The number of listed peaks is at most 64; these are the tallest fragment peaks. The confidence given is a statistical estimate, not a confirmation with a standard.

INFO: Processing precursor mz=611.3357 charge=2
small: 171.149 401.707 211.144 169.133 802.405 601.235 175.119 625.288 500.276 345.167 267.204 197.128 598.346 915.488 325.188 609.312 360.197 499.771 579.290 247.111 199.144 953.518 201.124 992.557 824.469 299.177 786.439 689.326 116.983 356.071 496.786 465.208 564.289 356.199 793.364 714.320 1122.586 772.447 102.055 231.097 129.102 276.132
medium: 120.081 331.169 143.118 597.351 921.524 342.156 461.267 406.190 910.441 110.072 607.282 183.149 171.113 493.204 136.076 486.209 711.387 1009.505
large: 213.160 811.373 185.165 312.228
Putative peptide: VLVVPIDGSHW
Match confidence: 99%
Other candidates: none
Formula: C58H88N14O15
Theoretical neutral mass: 1220.6554 Da
Matched intensity: 56%
Organism: Homo sapiens
Observed mass: 1220.657 Da
Order not fixed by the main ion series: G8-S9, H10-W11
Annotated peaks:
213.160 b2
811.373 y7
185.165 a2
312.228 b3
342.156 y2
406.190 y7 2+
910.441 y8
110.072 immonium H
607.282 PIDGSH internal
183.149 PI-CO internal
486.209 y4
1009.505 y9
171.149 VV-CO internal
211.144 PI internal
169.133 VP-CO internal
601.235 y5
197.128 VP internal
199.144 VV internal
793.364 y7-H2O
714.320 y6
1122.586 y10

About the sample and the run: Sample source (organism): Homo sapiens. Experimental condition: method: Q Exactive, LC-MS/MS. Fragmentation used: HCD.